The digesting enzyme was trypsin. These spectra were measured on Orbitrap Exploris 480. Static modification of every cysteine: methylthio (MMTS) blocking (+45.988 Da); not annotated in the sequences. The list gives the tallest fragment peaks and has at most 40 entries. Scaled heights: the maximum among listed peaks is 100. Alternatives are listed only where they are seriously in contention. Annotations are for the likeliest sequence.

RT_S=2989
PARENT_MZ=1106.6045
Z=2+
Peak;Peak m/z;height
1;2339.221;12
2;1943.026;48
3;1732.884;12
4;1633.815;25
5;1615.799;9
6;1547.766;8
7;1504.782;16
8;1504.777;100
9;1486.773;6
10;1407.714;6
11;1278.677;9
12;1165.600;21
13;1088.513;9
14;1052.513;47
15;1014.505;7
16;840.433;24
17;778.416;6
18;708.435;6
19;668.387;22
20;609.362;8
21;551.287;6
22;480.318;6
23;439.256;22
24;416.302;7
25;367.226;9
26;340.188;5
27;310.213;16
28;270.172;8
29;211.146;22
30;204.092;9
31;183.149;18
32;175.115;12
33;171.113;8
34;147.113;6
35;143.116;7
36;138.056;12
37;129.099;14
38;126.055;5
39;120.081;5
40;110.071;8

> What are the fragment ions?
y(3) +LKR: 416.30
y(5) +HD: 668.39
y(7) +GD: 840.43
y(9) +PD: 1052.51
y(10) +L: 1165.60
y(11) +I: 1278.68
y(12) +E: 1407.71
y(13) +P: 1504.78
y(14) +E: 1633.82
y(15) +V: 1732.88
y(17) +PI: 1943.03
b(2) +GI: 171.11
b(5) +VPI: 480.32
b(7) +VE: 708.44
y(13)-H2O: 1486.77
y(14)-H2O: 1615.80
a(2): 143.12
int(PI-CO): 183.15
int(PI): 211.15
int(IVP): 310.21
int(PEI): 340.19
int(PIVE): 439.26
imm(H): 110.07

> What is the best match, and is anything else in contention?
GIVPIVEPEILPDGDHDLKR
Reliability: 99%

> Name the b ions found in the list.
b2, b5 and b7.

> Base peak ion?
The m/z 1504.777 peak is y(13), meaning the last 13 residues (PEILPDGDHDLKR), charge 1+.

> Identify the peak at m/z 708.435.
That peak, m/z 708.435, is b(7): the first 7 residues (GIVPIVE), charge 1+.

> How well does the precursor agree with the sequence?
The theoretical value, m/z 1106.6022, yields a relative error of +2.0 ppm.